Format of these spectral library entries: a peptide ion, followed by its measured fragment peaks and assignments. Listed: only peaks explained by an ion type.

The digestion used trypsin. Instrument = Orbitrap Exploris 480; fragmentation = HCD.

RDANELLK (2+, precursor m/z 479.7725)
#1 101.108:4 "immonium K"
#2 102.056:5 "immonium E"
#3 129.103:59 "y1-H2O"
#4 130.087:32 "y1-NH3"
#5 147.114:64 "y1"
#6 187.073:5 "internal DA"
#7 260.198:21 "y2"
#8 293.635:12 "b5++"
#9 457.218:11 "b4"
#10 470.765:4 "precursor-H2O++"
#11 471.258:9 "precursor-NH3++"
#12 569.237:4 "b5-NH3"
#13 586.260:100 "b5"
#14 671.350:16 "a6"
#15 682.315:5 "b6-NH3"
#16 699.345:80 "b6"
#17 784.435:32 "a7"
#18 812.430:42 "b7"
Estimated confidence: probable

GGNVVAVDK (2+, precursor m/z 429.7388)
#1 115.051:23 "b2"
#2 129.103:76 "y1-H2O"
#3 130.088:9 "y1-NH3"
#4 143.119:6 "internal VA-CO"
#5 147.114:19 "y1"
#6 171.113:14 "internal VA"
#7 172.072:7 "internal GN"
#8 186.125:20 "internal NV-CO"
#9 214.119:7 "internal NV"
#10 229.094:53 "b3"
#11 244.130:11 "y2-H2O"
#12 262.141:57 "y2"
#13 270.184:6 "internal VVA"
#14 286.142:5 "internal AVD"
#15 300.168:27 "a4"
#16 328.164:11 "b4"
#17 361.211:23 "y3"
#18 385.210:7 "internal VAVD"
#19 410.208:4 "b5-NH3"
#20 420.735:3 "precursor-H2O++"
#21 432.247:77 "y4"
#22 531.316:100 "y5"
#23 630.385:26 "y6"
#24 727.403:5 "y7-NH3"
Estimated confidence: confident